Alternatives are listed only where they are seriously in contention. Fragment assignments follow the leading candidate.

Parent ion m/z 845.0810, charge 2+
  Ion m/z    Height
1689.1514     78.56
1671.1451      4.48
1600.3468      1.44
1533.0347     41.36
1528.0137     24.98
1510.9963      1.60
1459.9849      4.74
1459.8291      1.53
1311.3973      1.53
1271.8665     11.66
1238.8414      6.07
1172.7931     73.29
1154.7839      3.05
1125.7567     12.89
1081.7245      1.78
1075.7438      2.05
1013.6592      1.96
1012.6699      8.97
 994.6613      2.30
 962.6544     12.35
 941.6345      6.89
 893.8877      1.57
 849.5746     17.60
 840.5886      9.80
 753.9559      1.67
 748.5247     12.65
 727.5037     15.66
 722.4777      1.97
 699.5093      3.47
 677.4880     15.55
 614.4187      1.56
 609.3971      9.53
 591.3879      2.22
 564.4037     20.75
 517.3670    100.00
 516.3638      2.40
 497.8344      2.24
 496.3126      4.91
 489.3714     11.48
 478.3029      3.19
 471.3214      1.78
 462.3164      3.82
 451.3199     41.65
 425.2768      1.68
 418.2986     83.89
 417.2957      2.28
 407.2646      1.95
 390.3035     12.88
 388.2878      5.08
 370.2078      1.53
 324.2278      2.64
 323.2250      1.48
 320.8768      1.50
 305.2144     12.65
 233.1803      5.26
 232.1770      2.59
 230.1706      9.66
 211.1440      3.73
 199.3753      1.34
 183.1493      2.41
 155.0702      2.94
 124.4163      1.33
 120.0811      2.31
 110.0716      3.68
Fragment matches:
| m/z | ion |
|---|---|
| 451.3199 | y1 |
| 564.4037 | y2 |
| 677.4880 | y3 |
| 748.5247 | y4 |
| 849.5746 | y5 |
| 962.6544 | y6 |
| 1075.7438 | y7 |
| 1172.7931 | y8 |
| 1271.8665 | y9 |
| 418.2986 | b1 |
| 517.3670 | b2 |
| 614.4187 | b3 |
| 727.5037 | b4 |
| 840.5886 | b5 |
| 941.6345 | b6 |
| 1012.6699 | b7 |
| 1125.7567 | b8 |
| 1238.8414 | b9 |
| 1154.7839 | y8-H2O |
| 994.6613 | b7-H2O |
| 390.3035 | a1 |
| 489.3714 | a2 |
| 699.5093 | a4 |
| 1689.1514 | parent |
| 183.1493 | internal PI-CO |
| 211.1440 | internal PI |
| 324.2278 | internal PIL |
| 425.2768 | internal PILT |
| 496.3126 | internal PILTA |
| 609.3971 | internal PILTAL |
| 305.2144 | intact tag |
Proposed peptide: [TMTpro]-LVPILTALIK[TMTpro]
Certainty: high, 99%
Alternative assignments: none close
Modified residues: a TMTpro tag on the N-terminus and a TMTpro tag on K10
Calculated monoisotopic mass: 1688.1461 Da
Mass error: +0.8 ppm
Matched intensity: 80%
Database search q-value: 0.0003
Observed mass: 1688.147 Da
Order not fixed by the main ion series: none

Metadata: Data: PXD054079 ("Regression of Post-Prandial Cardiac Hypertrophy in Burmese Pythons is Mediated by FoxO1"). The analysed material came from Python bivittatus. Sample conditions: material: heart ventricle tissue; mixed: pooled feeding timepoints (TMT multiplex). Proteolytic enzyme: trypsin. Data were collected on Q Exactive HF-X. Where isotope peaks gave a fragment's charge, it was converted to its singly charged m/z.